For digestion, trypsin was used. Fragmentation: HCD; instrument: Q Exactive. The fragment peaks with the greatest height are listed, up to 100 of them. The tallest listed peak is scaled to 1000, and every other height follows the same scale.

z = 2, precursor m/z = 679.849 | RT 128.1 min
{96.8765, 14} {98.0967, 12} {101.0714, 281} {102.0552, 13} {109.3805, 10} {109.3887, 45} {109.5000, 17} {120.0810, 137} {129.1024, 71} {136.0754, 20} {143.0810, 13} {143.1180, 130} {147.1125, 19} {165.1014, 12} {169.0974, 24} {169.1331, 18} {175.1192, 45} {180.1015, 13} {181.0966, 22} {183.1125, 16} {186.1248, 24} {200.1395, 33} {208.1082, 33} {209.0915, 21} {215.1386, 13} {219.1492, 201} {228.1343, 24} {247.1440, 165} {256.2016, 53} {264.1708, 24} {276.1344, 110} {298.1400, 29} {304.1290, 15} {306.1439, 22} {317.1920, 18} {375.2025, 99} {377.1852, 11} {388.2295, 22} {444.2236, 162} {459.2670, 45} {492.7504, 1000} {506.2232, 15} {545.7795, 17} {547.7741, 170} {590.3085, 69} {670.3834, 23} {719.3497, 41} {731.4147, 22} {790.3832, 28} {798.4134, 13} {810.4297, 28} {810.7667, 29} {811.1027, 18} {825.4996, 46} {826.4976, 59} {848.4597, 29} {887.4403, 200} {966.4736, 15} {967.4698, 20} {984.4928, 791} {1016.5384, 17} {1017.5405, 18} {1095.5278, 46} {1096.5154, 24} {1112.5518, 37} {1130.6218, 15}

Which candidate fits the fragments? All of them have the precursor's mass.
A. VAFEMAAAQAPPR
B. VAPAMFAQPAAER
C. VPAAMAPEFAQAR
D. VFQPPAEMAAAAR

Candidate D.

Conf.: 99%
Annotation: 492.7504 = y10 2+, 984.4928 = y10, 101.0714 = Imm-Q, 219.1492 = a2, 887.4403 = y9, 547.7741 = y11-H2O 2+, 247.1440 = b2, 444.2236 = y9 2+, 120.0810 = Imm-F, 276.1344 = FQ internal, 375.2025 = b3, 590.3085 = y6, 1095.5278 = b11-H2O, 175.1192 = y1, 459.2670 = y5, 719.3497 = y7, 1112.5518 = y11, 298.1400 = PAE internal, 790.3832 = y8, 169.0974 = PA internal, 1096.5154 = b11-NH3, 388.2295 = y4, 967.4698 = y10-NH3, 317.1920 = y3, 966.4736 = y10-H2O, 143.0810 = AA internal, 102.0552 = Imm-E